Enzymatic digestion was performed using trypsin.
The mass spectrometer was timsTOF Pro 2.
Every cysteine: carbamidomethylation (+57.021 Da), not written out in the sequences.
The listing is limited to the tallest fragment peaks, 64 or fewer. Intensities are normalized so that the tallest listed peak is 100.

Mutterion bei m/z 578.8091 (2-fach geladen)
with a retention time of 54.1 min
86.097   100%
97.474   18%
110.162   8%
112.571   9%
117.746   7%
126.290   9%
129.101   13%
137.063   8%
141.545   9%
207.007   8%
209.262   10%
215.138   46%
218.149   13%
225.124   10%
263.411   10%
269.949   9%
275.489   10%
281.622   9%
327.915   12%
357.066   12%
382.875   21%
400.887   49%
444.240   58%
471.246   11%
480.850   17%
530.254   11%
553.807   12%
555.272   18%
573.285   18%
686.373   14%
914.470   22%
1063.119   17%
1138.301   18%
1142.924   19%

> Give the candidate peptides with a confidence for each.
ELDLLEPEAK
Match confidence: near certain, 99%

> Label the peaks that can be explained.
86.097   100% Imm-L/I
97.474   18% ?
110.162   8% ?
112.571   9% ?
117.746   7% ?
126.290   9% ?
129.101   13% y1-H2O
137.063   8% ?
141.545   9% ?
207.007   8% ?
209.262   10% ?
215.138   46% a2
218.149   13% y2
225.124   10% b2-H2O
263.411   10% ?
269.949   9% ?
275.489   10% ?
281.622   9% ?
327.915   12% ?
357.066   12% ?
382.875   21% ?
400.887   49% ?
444.240   58% y4
471.246   11% b4
480.850   17% ?
530.254   11% ?
553.807   12% ?
555.272   18% y5-H2O
573.285   18% y5
686.373   14% y6
914.470   22% y8
1063.119   17% ?
1138.301   18% ?
1142.924   19% ?

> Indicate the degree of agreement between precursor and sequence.
The mass error is +1.1 ppm, as the calculated m/z is 578.8084.

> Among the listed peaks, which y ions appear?
y2, y4, y5, y6 and y8.